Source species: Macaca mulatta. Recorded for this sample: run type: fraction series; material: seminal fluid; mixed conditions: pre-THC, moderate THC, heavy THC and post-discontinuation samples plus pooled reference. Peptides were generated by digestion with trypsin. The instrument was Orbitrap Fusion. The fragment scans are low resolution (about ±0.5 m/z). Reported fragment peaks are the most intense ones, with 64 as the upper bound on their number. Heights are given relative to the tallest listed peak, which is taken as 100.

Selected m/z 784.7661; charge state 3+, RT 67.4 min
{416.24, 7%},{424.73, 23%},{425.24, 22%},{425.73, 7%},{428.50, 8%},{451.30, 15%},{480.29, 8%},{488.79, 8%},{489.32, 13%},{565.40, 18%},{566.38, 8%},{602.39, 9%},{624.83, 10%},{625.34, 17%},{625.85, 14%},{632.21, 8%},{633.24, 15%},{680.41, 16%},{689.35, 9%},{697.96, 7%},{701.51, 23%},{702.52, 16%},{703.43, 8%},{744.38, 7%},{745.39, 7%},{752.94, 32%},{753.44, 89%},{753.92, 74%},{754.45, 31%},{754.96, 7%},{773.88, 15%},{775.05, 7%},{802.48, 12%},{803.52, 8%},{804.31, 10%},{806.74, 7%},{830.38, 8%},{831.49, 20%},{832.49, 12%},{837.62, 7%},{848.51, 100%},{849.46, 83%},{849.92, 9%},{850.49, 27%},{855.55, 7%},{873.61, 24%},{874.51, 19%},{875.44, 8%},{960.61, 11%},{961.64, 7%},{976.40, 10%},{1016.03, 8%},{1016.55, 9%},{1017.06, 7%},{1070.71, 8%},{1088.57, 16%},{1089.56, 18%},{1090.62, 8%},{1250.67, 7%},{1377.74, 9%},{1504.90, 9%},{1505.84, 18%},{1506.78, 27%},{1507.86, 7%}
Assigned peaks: y5^2+ = 424.73 | y1 = 451.30 | y6^2+ = 488.79 | b2 = 489.32 | y2 = 565.40 | y2 M+1 = 566.38 | b3 = 602.39 | b9^2+ = 625.34 | y8^2+ = 633.24 | y3 = 680.41 | b10^2+ = 689.35 | b4 = 701.51 | b11^2+ = 752.94 | b5 = 802.48 | y5-17 = 831.49 | y5-17 M+1 = 832.49 | y5 = 848.51 | b6-18 = 855.55 | b6 = 873.61 | b7 = 960.61 | b7 M+1 = 961.64 | b8-18 = 1070.71 | b8 = 1088.57 | b11 = 1504.90
Rank 1: [TMTpro]-ALLVTASQC[Carbamidomethyl]QQPADNK[TMTpro] (99%)
Modifications: a TMTpro tag on the N-terminus, carbamidomethylation on C9 and a TMTpro tag on K16; Chemical formula: C88[13C]14H172N24[15N]4O32S; Calculated monoisotopic mass: 2351.2764 Da; Precursor error: +0.0 ppm; Share of listed intensity explained: 40%; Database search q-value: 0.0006; Observed mass: 2351.276 Da; Order not fixed by the main ion series: A1-L2, P12-A13